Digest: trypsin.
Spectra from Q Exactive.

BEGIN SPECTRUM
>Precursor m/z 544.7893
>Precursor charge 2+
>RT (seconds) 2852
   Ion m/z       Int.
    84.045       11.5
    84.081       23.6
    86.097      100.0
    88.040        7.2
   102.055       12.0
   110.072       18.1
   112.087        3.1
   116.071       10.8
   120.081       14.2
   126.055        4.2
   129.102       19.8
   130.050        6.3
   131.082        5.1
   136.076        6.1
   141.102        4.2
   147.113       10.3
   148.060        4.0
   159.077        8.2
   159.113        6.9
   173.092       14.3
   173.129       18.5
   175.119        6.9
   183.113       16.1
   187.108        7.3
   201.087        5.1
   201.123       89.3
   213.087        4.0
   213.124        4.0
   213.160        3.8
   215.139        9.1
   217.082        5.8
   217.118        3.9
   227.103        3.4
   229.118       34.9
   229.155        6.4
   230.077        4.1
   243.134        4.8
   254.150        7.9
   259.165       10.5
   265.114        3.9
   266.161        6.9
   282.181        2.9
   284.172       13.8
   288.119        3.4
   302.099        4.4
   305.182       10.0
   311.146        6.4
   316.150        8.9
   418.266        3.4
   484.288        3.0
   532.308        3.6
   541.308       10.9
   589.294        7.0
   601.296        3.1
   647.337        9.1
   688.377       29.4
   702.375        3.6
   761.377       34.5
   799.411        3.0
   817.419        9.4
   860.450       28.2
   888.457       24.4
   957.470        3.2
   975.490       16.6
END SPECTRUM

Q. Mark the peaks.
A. 147.113 y1, 284.172 y2, 484.288 y4, 541.308 y5, 688.377 y6, 817.419 y7, 888.457 y8, 975.490 y9, 201.123 b2, 129.102 y1-18, 266.161 y2-18, 799.411 y7-18, 957.470 y9-18, 183.113 b2-18, 254.150 b3-18, 173.129 a2, 131.082 int(SA-28), 159.077 int(SA), 173.092 int(AE-28), 201.087 int(AE), 288.119 int(SAE), 84.045 immonium E-18, 84.081 immonium K-17, 86.097 immonium L/I, 102.055 immonium E, 110.072 immonium H, 120.081 immonium F

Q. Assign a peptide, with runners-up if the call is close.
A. LSAEFGSLHK
How sure: 0.99
Could also be: nothing close